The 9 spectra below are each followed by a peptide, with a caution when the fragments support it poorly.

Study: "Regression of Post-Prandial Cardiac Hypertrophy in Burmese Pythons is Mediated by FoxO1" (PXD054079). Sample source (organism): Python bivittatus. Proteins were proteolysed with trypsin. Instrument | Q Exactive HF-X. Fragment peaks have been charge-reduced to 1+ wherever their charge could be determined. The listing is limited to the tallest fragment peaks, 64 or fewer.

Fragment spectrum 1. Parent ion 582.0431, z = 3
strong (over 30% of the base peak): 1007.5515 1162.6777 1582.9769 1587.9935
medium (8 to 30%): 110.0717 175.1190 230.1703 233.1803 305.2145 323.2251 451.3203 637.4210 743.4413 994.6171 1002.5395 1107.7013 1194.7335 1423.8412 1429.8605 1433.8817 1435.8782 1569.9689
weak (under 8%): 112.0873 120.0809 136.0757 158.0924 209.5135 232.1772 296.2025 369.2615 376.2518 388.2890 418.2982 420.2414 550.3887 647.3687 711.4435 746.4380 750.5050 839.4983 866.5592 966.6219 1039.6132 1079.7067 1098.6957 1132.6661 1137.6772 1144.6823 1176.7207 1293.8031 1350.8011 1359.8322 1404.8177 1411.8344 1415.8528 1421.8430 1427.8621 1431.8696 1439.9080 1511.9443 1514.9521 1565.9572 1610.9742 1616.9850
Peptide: (tmtpro)-K(tmtpro)EQLSVK(tmtpro) (90%)
Elemental formula: C60[13C]21H141N13[15N]6O21; Calculated mass: 1743.1076 Da; Precursor error: -0.1 ppm; From protein: LOW QUALITY PROTEIN: pogo transposable element with ZNF domain (POGZ, A0A9F5MZA7); Protein's organism: Python bivittatus; Observed mass: 1743.107 Da; Stretches of unproven order: none
What each peak is:
  451.32 y1
  550.39 y2
  637.42 y3
  750.51 y4
  369.26 b1²⁺
  866.56 b2
  994.62 b3
  1107.70 b4
  1194.73 b5
  1293.80 b6
  1176.72 b5-H2O
  966.62 a3
  1079.71 a4
  305.21 intact tag

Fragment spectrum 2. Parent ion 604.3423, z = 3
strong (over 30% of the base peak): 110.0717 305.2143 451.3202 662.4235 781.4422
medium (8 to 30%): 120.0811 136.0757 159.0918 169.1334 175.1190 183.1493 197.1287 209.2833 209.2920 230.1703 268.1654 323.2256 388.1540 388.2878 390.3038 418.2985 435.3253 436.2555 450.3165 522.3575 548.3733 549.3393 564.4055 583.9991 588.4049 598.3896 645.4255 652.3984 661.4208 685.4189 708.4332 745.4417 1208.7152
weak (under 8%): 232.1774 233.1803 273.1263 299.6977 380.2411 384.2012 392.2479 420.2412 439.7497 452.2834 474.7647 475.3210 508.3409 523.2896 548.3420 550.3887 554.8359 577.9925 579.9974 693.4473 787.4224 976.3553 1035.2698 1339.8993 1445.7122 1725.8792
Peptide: unknown
Observed mass: 1810.005 Da

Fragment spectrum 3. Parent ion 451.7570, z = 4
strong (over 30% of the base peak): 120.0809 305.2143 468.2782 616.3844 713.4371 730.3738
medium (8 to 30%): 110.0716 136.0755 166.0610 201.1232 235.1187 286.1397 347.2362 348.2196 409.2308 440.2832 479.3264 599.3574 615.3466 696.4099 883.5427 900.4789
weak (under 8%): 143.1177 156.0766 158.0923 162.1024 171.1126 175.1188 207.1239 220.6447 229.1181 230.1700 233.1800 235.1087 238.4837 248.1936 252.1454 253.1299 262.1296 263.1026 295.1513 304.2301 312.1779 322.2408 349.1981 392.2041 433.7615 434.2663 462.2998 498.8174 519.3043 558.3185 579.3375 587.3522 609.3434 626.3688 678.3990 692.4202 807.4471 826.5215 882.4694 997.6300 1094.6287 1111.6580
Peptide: no confident match
Observed mass: 1802.999 Da

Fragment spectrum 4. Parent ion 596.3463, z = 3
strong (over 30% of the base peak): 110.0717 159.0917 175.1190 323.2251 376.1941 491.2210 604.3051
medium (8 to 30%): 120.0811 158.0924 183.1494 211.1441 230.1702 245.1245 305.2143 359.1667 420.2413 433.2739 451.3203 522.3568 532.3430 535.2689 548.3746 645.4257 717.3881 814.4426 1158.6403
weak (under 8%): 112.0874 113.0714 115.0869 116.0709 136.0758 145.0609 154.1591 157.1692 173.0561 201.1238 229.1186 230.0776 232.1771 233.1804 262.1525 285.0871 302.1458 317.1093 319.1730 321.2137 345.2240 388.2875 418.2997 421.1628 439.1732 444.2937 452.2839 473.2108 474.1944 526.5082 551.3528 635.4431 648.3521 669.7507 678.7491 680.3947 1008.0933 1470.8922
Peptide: no reliable match
Observed mass: 1786.017 Da

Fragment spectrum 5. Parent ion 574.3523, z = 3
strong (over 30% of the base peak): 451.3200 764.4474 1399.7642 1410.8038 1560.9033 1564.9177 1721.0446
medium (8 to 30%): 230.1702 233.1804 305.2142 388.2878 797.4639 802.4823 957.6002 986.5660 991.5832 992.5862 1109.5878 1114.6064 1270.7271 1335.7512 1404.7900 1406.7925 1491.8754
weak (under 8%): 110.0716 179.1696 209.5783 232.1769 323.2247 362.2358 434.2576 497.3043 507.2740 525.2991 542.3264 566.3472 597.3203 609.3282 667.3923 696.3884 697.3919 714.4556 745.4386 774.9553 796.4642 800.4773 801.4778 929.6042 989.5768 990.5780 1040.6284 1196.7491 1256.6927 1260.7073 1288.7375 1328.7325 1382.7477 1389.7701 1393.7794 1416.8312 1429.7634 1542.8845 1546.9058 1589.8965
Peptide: unknown
Observed mass: 1720.035 Da

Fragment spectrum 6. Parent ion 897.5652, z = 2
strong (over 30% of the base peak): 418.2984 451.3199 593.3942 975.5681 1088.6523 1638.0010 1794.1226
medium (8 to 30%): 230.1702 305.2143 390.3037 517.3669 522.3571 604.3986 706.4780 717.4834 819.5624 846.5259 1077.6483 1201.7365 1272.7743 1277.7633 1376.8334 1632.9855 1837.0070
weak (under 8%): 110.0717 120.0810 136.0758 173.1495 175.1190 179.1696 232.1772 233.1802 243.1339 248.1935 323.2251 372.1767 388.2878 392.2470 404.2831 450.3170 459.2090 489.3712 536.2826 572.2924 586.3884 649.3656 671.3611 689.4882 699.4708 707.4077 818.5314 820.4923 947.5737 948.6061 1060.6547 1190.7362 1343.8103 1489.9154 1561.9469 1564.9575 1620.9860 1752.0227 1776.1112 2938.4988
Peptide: not identified
Observed mass: 1793.116 Da

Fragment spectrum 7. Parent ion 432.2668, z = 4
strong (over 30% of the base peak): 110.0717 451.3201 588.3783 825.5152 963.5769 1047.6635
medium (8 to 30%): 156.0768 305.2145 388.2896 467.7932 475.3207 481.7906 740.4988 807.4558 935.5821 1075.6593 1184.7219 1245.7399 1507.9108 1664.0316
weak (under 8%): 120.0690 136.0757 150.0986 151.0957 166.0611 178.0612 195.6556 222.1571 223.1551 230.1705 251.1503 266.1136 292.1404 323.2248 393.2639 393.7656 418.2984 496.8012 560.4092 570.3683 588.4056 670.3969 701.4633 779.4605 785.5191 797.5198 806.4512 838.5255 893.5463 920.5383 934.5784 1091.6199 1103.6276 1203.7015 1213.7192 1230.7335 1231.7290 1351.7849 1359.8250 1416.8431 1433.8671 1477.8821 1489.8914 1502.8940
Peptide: unidentified
Observed mass: 1725.038 Da

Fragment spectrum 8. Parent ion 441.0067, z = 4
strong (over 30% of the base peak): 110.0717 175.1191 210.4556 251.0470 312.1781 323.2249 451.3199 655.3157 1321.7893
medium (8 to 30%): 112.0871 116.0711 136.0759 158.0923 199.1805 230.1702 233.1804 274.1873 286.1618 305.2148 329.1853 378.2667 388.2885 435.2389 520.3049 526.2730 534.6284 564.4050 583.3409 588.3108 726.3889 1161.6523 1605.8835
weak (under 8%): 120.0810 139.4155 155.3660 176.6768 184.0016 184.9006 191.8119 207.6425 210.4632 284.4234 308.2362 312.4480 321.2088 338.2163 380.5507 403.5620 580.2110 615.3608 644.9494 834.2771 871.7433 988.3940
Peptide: unassigned
Observed mass: 1759.998 Da

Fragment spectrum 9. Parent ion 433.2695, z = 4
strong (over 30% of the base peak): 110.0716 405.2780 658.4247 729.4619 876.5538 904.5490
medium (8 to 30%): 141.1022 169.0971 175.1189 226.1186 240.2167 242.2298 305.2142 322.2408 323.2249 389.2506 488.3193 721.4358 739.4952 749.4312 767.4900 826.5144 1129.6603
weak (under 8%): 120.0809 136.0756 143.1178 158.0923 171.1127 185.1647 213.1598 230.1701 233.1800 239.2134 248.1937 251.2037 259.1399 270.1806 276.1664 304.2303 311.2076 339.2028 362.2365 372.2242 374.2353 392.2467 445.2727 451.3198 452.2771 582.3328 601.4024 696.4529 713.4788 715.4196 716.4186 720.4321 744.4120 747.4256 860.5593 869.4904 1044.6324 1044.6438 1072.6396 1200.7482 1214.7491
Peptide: no confident match
Observed mass: 1729.049 Da